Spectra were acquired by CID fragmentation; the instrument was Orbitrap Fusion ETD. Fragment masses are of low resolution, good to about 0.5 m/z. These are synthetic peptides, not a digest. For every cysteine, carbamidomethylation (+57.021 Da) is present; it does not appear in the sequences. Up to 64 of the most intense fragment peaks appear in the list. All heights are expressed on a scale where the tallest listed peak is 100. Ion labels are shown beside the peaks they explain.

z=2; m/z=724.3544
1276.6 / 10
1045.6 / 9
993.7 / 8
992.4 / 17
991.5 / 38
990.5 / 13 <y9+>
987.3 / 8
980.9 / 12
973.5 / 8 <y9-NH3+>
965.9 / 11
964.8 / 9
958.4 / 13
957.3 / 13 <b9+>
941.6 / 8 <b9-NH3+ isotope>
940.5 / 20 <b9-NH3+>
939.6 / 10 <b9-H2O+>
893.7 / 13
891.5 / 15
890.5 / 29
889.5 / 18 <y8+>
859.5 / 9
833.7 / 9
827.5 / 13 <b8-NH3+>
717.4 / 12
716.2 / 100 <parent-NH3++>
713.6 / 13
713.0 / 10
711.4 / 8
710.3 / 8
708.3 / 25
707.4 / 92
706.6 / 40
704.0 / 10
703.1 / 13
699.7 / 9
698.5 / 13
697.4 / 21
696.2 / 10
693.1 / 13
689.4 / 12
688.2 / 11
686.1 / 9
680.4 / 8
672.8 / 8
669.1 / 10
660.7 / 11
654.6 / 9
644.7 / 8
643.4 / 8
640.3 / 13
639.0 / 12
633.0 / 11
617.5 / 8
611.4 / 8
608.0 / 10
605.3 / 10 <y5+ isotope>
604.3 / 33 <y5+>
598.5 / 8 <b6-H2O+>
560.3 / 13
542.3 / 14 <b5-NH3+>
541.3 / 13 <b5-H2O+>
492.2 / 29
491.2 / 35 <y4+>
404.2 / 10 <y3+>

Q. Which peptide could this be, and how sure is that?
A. ESLQTGDLLSTFH (0.99)

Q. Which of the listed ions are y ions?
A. y3, y4, y5, y8 and y9.